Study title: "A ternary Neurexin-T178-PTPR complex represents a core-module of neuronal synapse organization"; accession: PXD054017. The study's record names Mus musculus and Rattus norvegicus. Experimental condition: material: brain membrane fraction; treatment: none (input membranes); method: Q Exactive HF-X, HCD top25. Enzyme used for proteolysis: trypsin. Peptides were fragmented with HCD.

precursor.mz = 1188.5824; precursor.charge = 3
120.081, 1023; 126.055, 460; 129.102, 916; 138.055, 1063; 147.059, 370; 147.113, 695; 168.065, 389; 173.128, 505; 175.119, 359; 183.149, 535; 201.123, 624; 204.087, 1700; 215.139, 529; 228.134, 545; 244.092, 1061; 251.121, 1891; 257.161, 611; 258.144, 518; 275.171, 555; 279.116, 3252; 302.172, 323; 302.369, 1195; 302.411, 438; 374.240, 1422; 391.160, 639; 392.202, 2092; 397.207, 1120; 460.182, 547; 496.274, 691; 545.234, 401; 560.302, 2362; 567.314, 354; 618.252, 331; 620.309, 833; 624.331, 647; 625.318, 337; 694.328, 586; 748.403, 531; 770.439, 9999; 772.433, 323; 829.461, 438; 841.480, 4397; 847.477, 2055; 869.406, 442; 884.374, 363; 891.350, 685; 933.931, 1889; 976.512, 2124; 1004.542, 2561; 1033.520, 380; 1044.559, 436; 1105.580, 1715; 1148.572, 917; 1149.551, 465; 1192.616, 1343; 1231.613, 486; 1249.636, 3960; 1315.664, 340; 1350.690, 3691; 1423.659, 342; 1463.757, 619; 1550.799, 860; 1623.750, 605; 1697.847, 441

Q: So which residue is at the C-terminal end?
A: Residue: lysine (K).

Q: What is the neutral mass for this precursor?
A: First m/z − 1.00728, then × 3: 3562.725 Da.

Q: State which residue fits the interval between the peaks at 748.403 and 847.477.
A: Taking the difference yields 99.074, in agreement with valine (V), residue mass 99.068.

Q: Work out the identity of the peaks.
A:
m/z 770.439: y7
m/z 841.480: y8
m/z 1249.636: b11
m/z 1350.690: y13
m/z 279.116: b2
m/z 1004.542: y9
m/z 560.302: y5
m/z 976.512: b8
m/z 392.202: b3
m/z 847.477: b7
m/z 251.121: a2
m/z 1105.580: y10
m/z 374.240: y3
m/z 1192.616: y11
m/z 397.207: int(PIGE)
m/z 244.092: int(NE)
m/z 120.081: F immonium
m/z 1148.572: b10
m/z 129.102: y1-H2O
m/z 620.309: b5
m/z 147.113: y1
m/z 496.274: int(PIGEV)
m/z 624.331: int(PIGEVQ)
m/z 391.160: int(NEF)
m/z 201.123: int(SL)
m/z 1463.757: y14
m/z 257.161: y2-H2O
m/z 275.171: y2
m/z 228.134: int(LN)
m/z 748.403: b6
m/z 215.139: int(TI)
m/z 258.144: y2-NH3
m/z 173.128: int(SL-CO)
m/z 1231.613: b11-H2O
m/z 1149.551: b20-NH3^2+
m/z 829.461: b7-H2O
m/z 1033.520: b9
m/z 625.318: b11^2+

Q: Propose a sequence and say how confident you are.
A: {"MFILDKVEGDTC(+57.02)SLNEFTITGSTYAPIGEVQK": 0.99}

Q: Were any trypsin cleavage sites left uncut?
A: 1, namely after K6.

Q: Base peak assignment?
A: Peak m/z 770.439 -> y7: the last 7 residues (PIGEVQK), charge 1+.

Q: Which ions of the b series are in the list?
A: b2, b3, b5, b6, b7, b8, b9, b10 and b11.

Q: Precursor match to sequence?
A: From the calculated m/z, 1188.5810, an error of +1.2 ppm follows.